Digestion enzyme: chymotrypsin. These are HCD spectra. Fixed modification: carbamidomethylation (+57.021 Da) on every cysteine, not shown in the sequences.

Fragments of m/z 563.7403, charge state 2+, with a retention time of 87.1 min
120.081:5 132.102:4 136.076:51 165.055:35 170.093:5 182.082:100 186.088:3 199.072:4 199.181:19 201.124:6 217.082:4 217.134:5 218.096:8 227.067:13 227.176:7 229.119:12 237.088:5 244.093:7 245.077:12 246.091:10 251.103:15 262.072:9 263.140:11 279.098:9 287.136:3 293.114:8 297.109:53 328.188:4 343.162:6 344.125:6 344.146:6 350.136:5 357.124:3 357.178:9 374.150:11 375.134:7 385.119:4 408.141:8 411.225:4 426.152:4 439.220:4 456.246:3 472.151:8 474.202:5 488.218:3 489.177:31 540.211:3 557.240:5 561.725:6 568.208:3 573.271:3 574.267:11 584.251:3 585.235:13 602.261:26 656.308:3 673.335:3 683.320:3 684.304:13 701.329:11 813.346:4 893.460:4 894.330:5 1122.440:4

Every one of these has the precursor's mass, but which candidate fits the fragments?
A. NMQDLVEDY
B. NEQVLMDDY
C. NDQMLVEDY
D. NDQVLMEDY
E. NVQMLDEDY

Option: A; peptide: NMQDLVEDY. The matched b and y ions number 8 for A, 3 for B, 6 for C, 4 for D and 4 for E.

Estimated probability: 0.99
Annotation: 136.076: Y immonium, 182.082: y1, 201.124: internal DL-CO, 217.082: internal ED-CO, 218.096: a2, 227.067: internal ED-H2O, 229.119: internal DL, 244.093: internal QD, 245.077: internal ED, 246.091: b2, 279.098: y2-H2O, 297.109: y2, 328.188: internal DLV, 344.146: internal VED, 357.124: b3-NH3, 357.178: internal QDL, 374.150: b3, 375.134: internal MQD, 408.141: y3-H2O, 426.152: y3, 456.246: internal QDLV, 472.151: b4-NH3, 488.218: internal MQDL, 489.177: b4, 574.267: a5, 584.251: b5-H2O, 585.235: b5-NH3, 602.261: b5, 673.335: a6, 683.320: b6-H2O, 684.304: b6-NH3, 701.329: b6, 813.346: b7-NH3